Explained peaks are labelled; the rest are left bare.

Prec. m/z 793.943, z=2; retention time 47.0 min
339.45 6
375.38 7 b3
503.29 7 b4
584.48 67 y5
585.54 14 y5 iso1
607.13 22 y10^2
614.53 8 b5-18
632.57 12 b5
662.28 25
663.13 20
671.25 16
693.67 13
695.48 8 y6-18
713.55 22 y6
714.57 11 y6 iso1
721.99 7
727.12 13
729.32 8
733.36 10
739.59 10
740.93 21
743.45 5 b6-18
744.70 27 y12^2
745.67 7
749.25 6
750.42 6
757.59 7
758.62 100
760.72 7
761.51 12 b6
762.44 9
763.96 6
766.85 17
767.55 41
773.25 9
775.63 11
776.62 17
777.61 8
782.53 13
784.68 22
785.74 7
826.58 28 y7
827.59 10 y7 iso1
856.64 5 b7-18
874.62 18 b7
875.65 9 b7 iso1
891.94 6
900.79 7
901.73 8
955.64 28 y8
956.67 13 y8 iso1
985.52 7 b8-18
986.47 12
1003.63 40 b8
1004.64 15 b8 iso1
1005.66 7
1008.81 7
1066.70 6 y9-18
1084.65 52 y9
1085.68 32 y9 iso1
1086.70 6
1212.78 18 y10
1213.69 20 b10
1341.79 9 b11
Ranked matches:
1) VFQKEEIEPLQVK: secure
Molecular formula: C73H119N17O22 | Calculated monoisotopic mass: 1585.8716 Da | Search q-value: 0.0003 | Protein match: Dystonin (Dst, Q91ZU6) | Protein positions: 5257-5269 | Precursor neutral mass: 1585.871 Da

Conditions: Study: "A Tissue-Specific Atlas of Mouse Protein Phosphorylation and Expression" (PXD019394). The sample originates from Mus musculus. Digestion of the proteins employed trypsin. Fragmentation: CID; instrument: LTQ Orbitrap. Fragment masses are of low resolution, good to about 0.5 m/z.